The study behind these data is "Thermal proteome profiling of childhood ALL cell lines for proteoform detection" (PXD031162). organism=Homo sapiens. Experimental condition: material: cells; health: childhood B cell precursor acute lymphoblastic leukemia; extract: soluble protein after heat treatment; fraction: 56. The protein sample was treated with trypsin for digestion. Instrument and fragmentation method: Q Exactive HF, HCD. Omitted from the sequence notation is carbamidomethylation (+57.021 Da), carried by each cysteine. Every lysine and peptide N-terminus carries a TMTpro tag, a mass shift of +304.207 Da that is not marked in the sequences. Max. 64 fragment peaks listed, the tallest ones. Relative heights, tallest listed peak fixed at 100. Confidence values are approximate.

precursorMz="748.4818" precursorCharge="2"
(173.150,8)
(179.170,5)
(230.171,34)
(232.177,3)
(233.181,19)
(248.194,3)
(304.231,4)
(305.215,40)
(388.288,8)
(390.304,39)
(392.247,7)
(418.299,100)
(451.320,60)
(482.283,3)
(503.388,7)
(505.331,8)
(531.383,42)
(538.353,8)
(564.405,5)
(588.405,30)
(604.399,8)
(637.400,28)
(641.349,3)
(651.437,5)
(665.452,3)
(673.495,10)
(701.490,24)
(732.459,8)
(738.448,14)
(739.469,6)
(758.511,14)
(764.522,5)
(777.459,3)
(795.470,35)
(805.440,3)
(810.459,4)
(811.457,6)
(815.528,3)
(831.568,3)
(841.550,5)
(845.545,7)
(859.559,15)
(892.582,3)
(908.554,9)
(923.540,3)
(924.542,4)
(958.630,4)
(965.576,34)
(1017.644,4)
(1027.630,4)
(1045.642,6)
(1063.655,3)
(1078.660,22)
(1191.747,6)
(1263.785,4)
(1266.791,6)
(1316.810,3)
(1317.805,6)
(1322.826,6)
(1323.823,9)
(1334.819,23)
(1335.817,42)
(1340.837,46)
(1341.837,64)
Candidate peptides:
* LIGLGTWK (0.50)
* ILGLGTWK (0.50)
Neutral mass: 1494.949 Da
Fragment matches for the leading candidate: 305.215 cleaved tag | 390.304 a1 | 418.299 b1 | 451.320 y1 | 503.388 a2 | 531.383 b2 | 588.405 b3 | 637.400 y2 | 673.495 a4 | 701.490 b4 | 738.448 y3 | 739.469 parent-H2O++ | 758.511 b5 | 777.459 y4-H2O | 795.470 y4 | 831.568 a6 | 841.550 b6-H2O | 859.559 b6 | 908.554 y5 | 965.576 y6 | 1017.644 a7 | 1027.630 b7-H2O | 1045.642 b7 | 1078.660 y7